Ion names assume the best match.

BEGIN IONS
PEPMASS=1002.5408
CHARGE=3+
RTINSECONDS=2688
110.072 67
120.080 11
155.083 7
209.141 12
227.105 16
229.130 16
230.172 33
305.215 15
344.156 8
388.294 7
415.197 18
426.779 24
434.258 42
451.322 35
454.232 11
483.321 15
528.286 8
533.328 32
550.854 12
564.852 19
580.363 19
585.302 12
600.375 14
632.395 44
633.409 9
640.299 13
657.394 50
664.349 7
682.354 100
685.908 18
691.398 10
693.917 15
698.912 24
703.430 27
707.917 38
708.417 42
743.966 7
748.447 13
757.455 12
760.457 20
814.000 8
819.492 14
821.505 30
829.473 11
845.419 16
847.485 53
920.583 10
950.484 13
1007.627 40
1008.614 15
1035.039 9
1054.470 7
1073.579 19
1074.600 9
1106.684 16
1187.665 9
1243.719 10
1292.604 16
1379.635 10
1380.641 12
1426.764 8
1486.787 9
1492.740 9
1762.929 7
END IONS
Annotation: Imm-H (110.072) | b6+ (847.485) | b3+ (632.395) | b1+ (434.258) | y3+ (708.417) | y1+ (451.322) | b2+ (533.328) | y4+ (821.505) | b4+ (703.430) | b5+ (760.457) | y2+ (580.363) | b8+ (1073.579) | y7+ (1106.684) | int PE (227.105) | tag ion (305.215) | a6+ (819.492) | b15++ (950.484) | int PELGQD (640.299) | Imm-F (120.080) | b6-H2O+ (829.473) | y5+ (920.583) | y3-NH3+ (691.398) | y8+ (1243.719) | b12+ (1486.787) | y12+ (1762.929)
Suggested sequence: [TMTpro]-EVVAGSPELGQDFEHVSVLQEK[TMTpro] [0.99]
Chemical formula: C121[13C]14H215N29[15N]4O43 | Monoisotopic mass: 3004.6003 Da | Taxon: Mus musculus | Neutral mass: 3004.601 Da

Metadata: organism=Mus musculus. Digestion enzyme: trypsin. For these measurements the instrument was Orbitrap Fusion Lumos.